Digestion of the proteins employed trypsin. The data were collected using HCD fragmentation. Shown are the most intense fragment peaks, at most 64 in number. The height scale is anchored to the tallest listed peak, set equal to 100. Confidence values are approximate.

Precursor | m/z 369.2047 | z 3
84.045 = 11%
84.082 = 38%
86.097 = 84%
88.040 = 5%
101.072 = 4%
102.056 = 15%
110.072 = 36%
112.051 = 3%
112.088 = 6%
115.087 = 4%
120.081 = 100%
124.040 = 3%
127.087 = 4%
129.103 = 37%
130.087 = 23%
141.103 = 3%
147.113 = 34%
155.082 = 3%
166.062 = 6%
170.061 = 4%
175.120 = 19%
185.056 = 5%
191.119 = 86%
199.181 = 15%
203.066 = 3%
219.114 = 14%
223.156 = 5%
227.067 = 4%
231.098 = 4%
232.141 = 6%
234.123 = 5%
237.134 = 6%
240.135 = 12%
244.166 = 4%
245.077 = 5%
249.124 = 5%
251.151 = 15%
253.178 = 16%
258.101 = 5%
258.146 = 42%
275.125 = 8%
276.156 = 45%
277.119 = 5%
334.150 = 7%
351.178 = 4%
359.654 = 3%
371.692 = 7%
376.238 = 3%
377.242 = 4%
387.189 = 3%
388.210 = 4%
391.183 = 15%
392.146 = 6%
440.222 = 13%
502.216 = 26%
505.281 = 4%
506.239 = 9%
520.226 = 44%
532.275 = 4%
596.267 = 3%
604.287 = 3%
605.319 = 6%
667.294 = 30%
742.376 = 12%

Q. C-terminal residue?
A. Lysine, written K.

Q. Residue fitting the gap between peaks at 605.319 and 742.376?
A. The observed gap, 137.057, agrees with the residue mass of histidine (H), 137.059.

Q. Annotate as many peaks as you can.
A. y1 +K 147.11, y2 +E 276.16, y5 +VTE 605.32, y6 +H 742.38, y6^2 371.69, y7^2 +H 440.22, b4^2 251.15, y1-H2O 129.10, y1-NH3 130.09, y2-H2O 258.15, y3-H2O 387.19, a2 199.18, int(LHH) 388.21, imm E-H2O 84.05, imm K-NH3 84.08, imm L/I 86.10, imm E 102.06, imm H 110.07

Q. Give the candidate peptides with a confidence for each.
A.
* LLHHVTEEK (confidence 0.99)

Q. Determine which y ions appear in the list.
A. y1, y2, y5, y6 and y7.

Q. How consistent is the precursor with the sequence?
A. The calculated m/z is 369.2049, so the error is -0.4 ppm.

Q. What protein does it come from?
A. Ribonuclease H2 subunit B (RNASEH2B, Q5TBB1), residues 137 to 145.

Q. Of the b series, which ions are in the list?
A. b4.